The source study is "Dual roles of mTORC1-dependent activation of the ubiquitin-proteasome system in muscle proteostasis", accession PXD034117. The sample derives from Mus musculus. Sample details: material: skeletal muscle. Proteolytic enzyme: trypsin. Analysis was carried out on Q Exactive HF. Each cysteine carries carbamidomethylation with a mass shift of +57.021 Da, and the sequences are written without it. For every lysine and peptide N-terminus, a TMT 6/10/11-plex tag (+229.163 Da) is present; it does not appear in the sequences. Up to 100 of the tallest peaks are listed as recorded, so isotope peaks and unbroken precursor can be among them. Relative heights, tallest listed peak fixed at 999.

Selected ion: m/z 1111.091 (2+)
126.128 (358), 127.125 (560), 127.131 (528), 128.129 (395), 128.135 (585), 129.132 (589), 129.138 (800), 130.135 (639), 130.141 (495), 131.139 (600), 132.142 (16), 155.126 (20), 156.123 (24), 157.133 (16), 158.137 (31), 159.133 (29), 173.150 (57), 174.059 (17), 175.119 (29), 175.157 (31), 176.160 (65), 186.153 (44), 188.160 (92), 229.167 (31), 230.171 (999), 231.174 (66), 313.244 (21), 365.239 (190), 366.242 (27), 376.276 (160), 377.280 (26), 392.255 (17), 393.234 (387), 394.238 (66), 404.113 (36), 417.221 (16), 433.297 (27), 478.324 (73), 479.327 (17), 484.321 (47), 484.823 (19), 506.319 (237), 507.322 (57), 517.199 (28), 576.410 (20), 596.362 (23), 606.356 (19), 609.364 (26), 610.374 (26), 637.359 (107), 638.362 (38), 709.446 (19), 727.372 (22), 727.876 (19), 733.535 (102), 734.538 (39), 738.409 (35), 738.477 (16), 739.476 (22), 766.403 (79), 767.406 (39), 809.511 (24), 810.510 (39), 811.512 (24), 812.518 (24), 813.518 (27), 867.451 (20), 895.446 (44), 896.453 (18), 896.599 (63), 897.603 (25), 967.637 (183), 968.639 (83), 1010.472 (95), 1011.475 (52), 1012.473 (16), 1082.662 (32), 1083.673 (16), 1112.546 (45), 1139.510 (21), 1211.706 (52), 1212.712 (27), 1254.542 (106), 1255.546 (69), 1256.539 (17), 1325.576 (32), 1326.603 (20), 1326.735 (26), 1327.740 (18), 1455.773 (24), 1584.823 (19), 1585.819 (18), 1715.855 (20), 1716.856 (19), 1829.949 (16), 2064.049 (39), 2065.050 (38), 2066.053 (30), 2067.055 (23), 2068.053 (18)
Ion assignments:
376.28  y1
733.54  y2
896.60  y3
967.64  y4
1082.66  y5
1211.71  y6
606.36  y6²⁺
1326.74  y7
1455.77  y8
1584.82  y9
1715.86  y10
393.23  b1
506.32  b2
637.36  b3
766.40  b4
895.45  b5
1010.47  b6
1139.51  b7
1254.54  b8
1325.58  b9
365.24  a1
478.32  a2
609.36  a3
738.41  a4
867.45  a5
230.17  intact tag
126.13  reporter
127.13  reporter
127.13  reporter
128.13  reporter
128.14  reporter
129.13  reporter
129.14  reporter
130.14  reporter
130.14  reporter
131.14  reporter
132.14  reporter isotope
231.17  intact tag isotope
366.24  a1 isotope
377.28  y1 isotope
394.24  b1 isotope
479.33  a2 isotope
507.32  b2 isotope
638.36  b3 isotope
734.54  y2 isotope
767.41  b4 isotope
896.45  b5 isotope
897.60  y3 isotope
968.64  y4 isotope
1011.48  b6 isotope
1012.47  b6 2nd isotope
1083.67  y5 isotope
1212.71  y6 isotope
1255.55  b8 isotope
1256.54  b8 2nd isotope
1327.74  y7 isotope
1585.82  y9 isotope
1716.86  y10 isotope
Candidates: {"YLMEEDEDAYKK": "99%"}
Monoisotopic mass: 2220.1593 Da
Share of listed intensity explained: 88%
Bonds covered: 11 of 11
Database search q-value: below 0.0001
Protein: Large ribosomal subunit protein uL18 (Rpl5, P47962)
Protein positions: 210-221
Taxon: Mus musculus
Residues whose order the peaks leave open: none